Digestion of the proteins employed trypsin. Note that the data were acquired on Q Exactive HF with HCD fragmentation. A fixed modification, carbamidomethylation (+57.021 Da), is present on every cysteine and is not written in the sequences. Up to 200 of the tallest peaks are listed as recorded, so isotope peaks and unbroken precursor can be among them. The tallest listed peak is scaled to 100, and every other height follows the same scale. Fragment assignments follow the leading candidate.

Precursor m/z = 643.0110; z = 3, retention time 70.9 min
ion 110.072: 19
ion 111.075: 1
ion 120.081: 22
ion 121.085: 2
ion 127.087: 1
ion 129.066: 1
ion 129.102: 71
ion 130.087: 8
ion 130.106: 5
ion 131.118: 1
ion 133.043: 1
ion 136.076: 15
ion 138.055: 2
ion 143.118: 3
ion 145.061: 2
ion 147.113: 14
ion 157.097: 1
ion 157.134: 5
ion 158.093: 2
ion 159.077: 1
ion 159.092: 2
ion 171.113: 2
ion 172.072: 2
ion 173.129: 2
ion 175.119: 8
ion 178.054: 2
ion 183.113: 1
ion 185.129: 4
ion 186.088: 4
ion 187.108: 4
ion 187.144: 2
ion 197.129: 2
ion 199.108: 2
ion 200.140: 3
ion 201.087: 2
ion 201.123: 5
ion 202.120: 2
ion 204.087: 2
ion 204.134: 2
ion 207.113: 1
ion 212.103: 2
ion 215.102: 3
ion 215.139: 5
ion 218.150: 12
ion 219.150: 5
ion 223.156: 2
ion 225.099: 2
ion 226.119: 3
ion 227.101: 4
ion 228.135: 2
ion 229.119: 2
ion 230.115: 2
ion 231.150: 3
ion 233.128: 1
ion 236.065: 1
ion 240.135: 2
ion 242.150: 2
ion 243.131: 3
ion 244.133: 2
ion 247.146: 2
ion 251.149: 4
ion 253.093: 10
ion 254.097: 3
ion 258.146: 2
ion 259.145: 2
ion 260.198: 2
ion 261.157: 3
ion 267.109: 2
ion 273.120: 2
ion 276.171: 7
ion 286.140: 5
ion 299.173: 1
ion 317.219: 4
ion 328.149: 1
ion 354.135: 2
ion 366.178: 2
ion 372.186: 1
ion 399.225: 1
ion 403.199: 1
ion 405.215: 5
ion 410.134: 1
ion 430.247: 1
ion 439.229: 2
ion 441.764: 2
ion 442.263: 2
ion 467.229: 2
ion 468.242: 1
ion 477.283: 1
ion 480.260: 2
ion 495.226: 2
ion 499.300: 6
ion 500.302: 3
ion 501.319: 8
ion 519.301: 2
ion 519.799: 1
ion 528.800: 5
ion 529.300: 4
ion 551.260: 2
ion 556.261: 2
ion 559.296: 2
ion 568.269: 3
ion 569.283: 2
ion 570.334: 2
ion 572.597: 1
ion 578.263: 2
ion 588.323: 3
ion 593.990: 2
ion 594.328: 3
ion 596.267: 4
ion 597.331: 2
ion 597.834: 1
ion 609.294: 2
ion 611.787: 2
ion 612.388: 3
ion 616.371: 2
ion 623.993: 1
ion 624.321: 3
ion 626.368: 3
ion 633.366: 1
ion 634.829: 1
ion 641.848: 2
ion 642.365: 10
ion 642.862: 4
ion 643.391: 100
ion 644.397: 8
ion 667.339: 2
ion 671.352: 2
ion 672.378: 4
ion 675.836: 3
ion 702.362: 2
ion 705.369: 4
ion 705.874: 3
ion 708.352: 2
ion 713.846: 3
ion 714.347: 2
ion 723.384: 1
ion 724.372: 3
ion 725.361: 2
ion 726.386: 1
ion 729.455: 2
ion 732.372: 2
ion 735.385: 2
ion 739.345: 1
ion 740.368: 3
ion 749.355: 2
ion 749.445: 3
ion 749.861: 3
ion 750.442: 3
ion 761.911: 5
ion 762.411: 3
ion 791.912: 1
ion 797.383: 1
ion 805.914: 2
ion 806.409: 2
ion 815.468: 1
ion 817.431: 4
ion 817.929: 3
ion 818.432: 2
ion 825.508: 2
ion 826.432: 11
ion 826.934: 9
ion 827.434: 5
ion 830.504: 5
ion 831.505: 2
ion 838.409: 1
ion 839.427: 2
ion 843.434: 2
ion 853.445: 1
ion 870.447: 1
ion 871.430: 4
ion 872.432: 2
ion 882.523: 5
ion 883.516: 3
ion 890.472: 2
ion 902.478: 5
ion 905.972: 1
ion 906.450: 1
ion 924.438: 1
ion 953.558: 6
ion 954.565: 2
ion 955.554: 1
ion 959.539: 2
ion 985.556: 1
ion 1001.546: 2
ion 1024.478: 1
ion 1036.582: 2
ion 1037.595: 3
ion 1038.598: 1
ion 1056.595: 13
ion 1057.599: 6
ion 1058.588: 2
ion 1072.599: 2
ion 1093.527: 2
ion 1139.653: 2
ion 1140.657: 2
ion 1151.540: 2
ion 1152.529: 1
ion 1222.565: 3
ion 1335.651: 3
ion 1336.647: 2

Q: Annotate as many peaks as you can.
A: [(110.072, "imm(H)"), (111.075, "imm(H) isotope"), (120.081, "imm(F)"), (121.085, "imm(F) isotope"), (129.102, "y1-H2O"), (130.087, "y1-NH3"), (130.106, "y1-H2O isotope"), (147.113, "y1"), (200.140, "y2-H2O"), (201.123, "y2-NH3"), (218.150, "y2"), (259.145, "b2-NH3"), (276.171, "b2"), (317.219, "y3"), (328.149, "PET internal"), (399.225, "DALV internal"), (405.215, "b3"), (467.229, "ISEH internal"), (528.800, "y10++"), (529.300, "y10++ isotope"), (556.261, "PETID internal"), (588.323, "y11-H2O++"), (593.990, "y16+++"), (594.328, "y16+++ isotope"), (597.331, "y11++"), (597.834, "y11++ isotope"), (616.371, "y6"), (705.369, "y13++"), (705.874, "y13++ isotope"), (713.846, "b12++"), (714.347, "b12++ isotope"), (729.455, "y7"), (740.368, "b13-H2O++"), (761.911, "y14++"), (762.411, "y14++ isotope"), (805.914, "b14++"), (806.409, "b14++ isotope"), (817.431, "y15-H2O++"), (817.929, "y15-H2O++ isotope"), (818.432, "y15-H2O++ 2nd isotope"), (826.432, "y15++"), (826.934, "y15++ isotope"), (827.434, "y15++ 2nd isotope"), (830.504, "y8"), (831.505, "y8 isotope"), (843.434, "a7"), (871.430, "b7"), (872.432, "b7 isotope"), (890.472, "y16++"), (959.539, "y9"), (1056.595, "y10"), (1057.599, "y10 isotope")]

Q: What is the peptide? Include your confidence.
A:
1. FKEISEHPETIDALVAK: 99%